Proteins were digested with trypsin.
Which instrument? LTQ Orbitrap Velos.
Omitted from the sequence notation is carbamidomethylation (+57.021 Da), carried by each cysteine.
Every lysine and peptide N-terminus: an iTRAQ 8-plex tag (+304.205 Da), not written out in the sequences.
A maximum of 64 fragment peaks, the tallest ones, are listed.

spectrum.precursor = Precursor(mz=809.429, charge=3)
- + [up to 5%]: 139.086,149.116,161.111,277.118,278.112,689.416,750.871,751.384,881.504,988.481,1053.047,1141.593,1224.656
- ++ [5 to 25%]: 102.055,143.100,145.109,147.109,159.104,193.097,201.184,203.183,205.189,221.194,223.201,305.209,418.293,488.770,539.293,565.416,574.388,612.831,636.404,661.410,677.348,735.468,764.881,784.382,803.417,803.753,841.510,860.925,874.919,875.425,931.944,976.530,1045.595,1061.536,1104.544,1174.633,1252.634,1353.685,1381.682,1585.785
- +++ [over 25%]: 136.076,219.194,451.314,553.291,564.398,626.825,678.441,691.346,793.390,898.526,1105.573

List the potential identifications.
LRGSEEEFEFGYNLK
Estimated probability: 0.99
Also possible: n/a

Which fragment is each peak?
102.055 Imm-E, 136.076 Imm-Y, 277.118 internal-EF, 278.112 internal-YN, 305.209 intact tag, 418.293 b1, 451.314 y1, 488.770 b6++, 553.291 b7++, 564.398 y2, 574.388 b2, 626.825 b8++, 661.410 y3-NH3, 678.441 y3, 691.346 b9++, 764.881 b10++, 784.382 b11-H2O++, 793.390 b11++, 803.417 prec-H2O+++, 803.753 prec-NH3+++, 841.510 y4, 874.919 b12++, 875.425 b12++ isotope, 881.504 y5-NH3, 898.526 y5, 931.944 b13++, 976.530 b6, 988.481 b14++, 1045.595 y6, 1105.573 b7, 1174.633 y7, 1252.634 b8, 1353.685 a9, 1381.682 b9, 1585.785 b11

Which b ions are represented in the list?
b1, b2, b6, b7, b8, b9, b10, b11, b12, b13 and b14.

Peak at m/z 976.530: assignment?
Peak m/z 976.530 -> b6: the first 6 residues (LRGSEE), charge 1+.